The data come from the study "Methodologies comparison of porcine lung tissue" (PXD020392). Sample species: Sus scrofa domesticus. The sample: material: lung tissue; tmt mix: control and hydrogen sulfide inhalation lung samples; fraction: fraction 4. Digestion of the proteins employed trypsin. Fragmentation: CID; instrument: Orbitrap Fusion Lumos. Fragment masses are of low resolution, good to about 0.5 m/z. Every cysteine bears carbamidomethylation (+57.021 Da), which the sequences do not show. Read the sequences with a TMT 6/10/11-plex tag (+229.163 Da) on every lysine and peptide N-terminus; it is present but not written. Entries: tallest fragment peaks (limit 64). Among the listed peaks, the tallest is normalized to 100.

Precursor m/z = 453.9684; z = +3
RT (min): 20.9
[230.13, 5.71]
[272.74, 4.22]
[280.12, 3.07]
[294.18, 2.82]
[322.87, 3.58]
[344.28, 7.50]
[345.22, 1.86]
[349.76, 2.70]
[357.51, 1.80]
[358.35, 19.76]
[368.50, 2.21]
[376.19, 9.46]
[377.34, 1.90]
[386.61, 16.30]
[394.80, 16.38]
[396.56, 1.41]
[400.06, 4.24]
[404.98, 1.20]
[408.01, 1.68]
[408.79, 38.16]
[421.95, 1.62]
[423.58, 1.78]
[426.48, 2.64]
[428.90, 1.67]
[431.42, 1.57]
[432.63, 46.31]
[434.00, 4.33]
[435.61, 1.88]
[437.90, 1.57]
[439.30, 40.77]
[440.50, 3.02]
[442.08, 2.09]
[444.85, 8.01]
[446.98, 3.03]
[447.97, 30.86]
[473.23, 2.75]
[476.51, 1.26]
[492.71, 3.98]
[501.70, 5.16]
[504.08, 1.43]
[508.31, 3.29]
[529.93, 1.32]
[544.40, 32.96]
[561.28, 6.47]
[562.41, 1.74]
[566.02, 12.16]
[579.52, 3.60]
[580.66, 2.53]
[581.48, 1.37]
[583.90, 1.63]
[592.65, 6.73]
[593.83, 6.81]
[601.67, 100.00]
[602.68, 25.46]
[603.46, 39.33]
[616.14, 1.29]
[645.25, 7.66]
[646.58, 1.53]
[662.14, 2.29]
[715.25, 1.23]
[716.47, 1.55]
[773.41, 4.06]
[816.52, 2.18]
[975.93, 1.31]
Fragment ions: 376.19 is y1 +K, 544.40 is y3 +PA, 272.74 is y3²⁺, 645.25 is y4 +T, 773.41 is y6 +GA, 294.18 is b1²⁺ +K, 816.52 is b4 +GAT, 408.79 is b4²⁺, 492.71 is b6²⁺ +PA, 358.35 is b3²⁺ or y1-H2O, 447.97 is p-H2O³⁺, 377.34 is y1 13C
Peptide call: KGATPAK (99%)
Modifications: only the fixed ones
Formula: C53[13C]12H113N12[15N]3O15
Calculated monoisotopic mass: 1358.8854 Da
Backbone bonds with an ion: 4 of 6
Neutral mass: 1358.883 Da
Residues whose order the peaks leave open: G2-A3, P5-A6